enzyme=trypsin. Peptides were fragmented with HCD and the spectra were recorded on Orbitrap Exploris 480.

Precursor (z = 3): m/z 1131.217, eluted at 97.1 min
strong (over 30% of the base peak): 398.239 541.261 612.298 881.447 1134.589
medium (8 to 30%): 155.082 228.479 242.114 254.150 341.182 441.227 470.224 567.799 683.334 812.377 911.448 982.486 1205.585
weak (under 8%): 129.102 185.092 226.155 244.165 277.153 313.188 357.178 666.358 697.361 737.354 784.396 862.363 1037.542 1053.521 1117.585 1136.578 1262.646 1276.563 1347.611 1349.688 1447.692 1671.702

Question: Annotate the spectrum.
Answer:
| m/z | ion |
|---|---|
| 129.102 | y1-H2O |
| 155.082 | internal-PG |
| 185.092 | b2 |
| 226.155 | y2-H2O |
| 242.114 | b3 |
| 244.165 | y2 |
| 254.150 | internal-PGV |
| 313.188 | a4 |
| 341.182 | b4 |
| 357.178 | internal-AGVE |
| 398.239 | y4 |
| 441.227 | y10++ |
| 470.224 | b5 |
| 541.261 | b6 |
| 567.799 | y13++ |
| 612.298 | b7 |
| 683.334 | b8 |
| 697.361 | y8 |
| 784.396 | y9 |
| 812.377 | b9 |
| 881.447 | y10 |
| 911.448 | b10 |
| 982.486 | b11 |
| 1037.542 | y12 |
| 1053.521 | b12 |
| 1134.589 | y13 |
| 1205.585 | y25++ |
| 1262.646 | y15 |
| 1349.688 | y16 |

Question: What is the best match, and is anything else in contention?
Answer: (+42.01)-AAGVEAAAEVAATEIKMEEESGAPGVPSGNGAPGPK
Confidence in the match: 0.99
Runners-up: none

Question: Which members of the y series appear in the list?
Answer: y2, y4, y8, y9, y10, y12, y13, y15, y16 and y25.

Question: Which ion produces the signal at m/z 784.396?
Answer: m/z 784.396 = y9; the last 9 residues (SGNGAPGPK), charge 1+.